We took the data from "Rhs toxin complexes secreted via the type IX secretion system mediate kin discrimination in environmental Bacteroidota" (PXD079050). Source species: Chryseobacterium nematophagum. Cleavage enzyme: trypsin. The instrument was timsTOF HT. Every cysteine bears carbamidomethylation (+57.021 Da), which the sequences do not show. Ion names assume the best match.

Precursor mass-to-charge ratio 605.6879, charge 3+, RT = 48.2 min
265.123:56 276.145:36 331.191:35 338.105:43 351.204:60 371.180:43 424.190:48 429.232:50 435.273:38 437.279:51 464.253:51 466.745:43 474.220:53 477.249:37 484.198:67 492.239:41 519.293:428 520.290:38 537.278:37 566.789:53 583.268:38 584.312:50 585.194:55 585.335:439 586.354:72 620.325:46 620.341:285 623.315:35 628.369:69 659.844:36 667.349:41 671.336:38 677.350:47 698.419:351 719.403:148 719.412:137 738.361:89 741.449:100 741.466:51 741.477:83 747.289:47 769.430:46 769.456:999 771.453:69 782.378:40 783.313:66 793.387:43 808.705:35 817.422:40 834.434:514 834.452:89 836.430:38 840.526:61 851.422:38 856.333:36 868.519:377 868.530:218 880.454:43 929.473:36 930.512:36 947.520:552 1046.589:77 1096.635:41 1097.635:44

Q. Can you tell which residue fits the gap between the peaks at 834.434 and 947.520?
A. The residue matching the gap of 113.086 is leucine or isoleucine (L/I), residue mass 113.084.

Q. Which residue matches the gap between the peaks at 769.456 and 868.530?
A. Taking the difference yields 99.074, in agreement with valine (V), residue mass 99.068.

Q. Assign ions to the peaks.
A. 351.20 (y3), 519.29 (y5), 620.34 (y6), 719.41 (y7), 834.43 (y8), 947.52 (y9), 1046.59 (y10), 585.34 (b5), 698.42 (b6), 769.46 (b7), 868.53 (b8), 1096.64 (b10), 741.47 (a7), 840.53 (a8), 429.23 (int. VVTE), 1097.64 (b10 isotope)

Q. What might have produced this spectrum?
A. {"RVVTELAVLDVTPAGFK": 0.99}